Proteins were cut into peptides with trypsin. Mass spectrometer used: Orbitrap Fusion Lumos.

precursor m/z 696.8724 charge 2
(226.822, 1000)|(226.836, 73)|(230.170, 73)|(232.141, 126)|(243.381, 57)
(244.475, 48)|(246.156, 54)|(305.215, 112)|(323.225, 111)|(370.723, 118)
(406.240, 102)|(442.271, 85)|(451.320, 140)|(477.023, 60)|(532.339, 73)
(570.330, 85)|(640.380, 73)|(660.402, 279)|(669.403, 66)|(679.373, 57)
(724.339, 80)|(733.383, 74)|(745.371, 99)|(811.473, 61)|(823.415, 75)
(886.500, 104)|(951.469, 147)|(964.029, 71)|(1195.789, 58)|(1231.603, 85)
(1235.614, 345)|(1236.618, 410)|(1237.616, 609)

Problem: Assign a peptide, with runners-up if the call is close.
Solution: {"(+304.21)-HQVAAFMER": "confident, 99%"}

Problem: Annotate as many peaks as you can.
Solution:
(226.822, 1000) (unknown)|(226.836, 73) (unknown)|(230.170, 73) (unknown)|(232.141, 126) (unknown)|(243.381, 57) (unknown)
(244.475, 48) (unknown)|(246.156, 54) (unknown)|(305.215, 112) (tag ion)|(323.225, 111) (unknown)|(370.723, 118) (b4++)
(406.240, 102) (b5++)|(442.271, 85) (b1+)|(451.320, 140) (unknown)|(477.023, 60) (unknown)|(532.339, 73) (unknown)
(570.330, 85) (b2+)|(640.380, 73) (unknown)|(660.402, 279) (unknown)|(669.403, 66) (b3+)|(679.373, 57) (unknown)
(724.339, 80) (y6+)|(733.383, 74) (unknown)|(745.371, 99) (unknown)|(811.473, 61) (b5+)|(823.415, 75) (y7+)
(886.500, 104) (unknown)|(951.469, 147) (y8+)|(964.029, 71) (unknown)|(1195.789, 58) (unknown)|(1231.603, 85) (unknown)
(1235.614, 345) (unknown)|(1236.618, 410) (unknown)|(1237.616, 609) (unknown)

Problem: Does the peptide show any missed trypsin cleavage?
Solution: None.

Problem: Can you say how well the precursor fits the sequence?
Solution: theoretical_mz=696.8725; error=-0.1 ppm.